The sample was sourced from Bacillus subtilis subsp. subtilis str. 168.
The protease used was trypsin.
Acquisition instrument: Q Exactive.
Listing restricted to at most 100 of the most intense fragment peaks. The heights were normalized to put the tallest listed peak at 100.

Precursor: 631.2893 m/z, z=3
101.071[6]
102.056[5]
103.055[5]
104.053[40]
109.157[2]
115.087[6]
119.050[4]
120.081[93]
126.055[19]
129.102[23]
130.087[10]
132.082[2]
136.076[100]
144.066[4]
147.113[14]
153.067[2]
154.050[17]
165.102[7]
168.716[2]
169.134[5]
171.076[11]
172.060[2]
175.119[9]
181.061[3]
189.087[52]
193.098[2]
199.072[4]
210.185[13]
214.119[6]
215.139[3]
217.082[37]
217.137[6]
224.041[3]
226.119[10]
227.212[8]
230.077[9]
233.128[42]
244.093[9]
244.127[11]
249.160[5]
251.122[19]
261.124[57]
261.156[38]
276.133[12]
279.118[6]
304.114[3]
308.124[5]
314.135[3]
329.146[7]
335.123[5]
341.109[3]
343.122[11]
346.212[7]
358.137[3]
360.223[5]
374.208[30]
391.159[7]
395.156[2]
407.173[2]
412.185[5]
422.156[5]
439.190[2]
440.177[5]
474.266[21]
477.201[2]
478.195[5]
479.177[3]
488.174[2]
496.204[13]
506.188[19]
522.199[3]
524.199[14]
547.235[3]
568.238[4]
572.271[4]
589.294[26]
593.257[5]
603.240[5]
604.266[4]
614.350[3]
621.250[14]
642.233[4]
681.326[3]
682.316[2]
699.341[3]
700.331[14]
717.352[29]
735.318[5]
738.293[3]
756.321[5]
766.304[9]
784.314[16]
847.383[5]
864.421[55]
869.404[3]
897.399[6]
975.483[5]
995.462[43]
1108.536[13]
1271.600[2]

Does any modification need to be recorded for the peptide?
No, nothing to report.

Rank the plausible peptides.
- SESGYPYIMFQDNVNK	secure

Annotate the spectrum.
147.11 y1
261.16 y2
360.22 y3
474.27 y4
589.29 y5
717.35 y6
864.42 y7
995.46 y8
1108.54 y9
1271.60 y10
217.08 b2
304.11 b3
524.20 b5
621.25 b6
784.31 b7
897.40 b8
129.10 y1-H2O
130.09 y1-NH3
244.13 y2-NH3
572.27 y5-NH3
699.34 y6-H2O
700.33 y6-NH3
199.07 b2-H2O
343.12 b4-H2O
506.19 b5-H2O
603.24 b6-H2O
766.30 b7-H2O
189.09 a2
496.20 a5
593.26 a6
756.32 a7
869.40 a8
214.12 internal NV
230.08 internal DN
233.13 internal YP-CO
244.09 internal QD
251.12 internal MF-CO
261.12 internal YP
276.13 internal FQ
279.12 internal MF
308.12 internal SGY
329.15 internal DNV
358.14 internal QDN
374.21 internal PYI
391.16 internal FQD
407.17 internal MFQ
522.20 internal MFQD
101.07 imm(Q)
102.06 imm(E)
104.05 imm(M)
120.08 imm(F)
136.08 imm(Y)

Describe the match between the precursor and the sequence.
The calculated m/z comes out at 631.2892, for an error of +0.1 ppm.

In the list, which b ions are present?
b2, b3, b5, b6, b7 and b8.

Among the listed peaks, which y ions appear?
y1, y2, y3, y4, y5, y6, y7, y8, y9 and y10.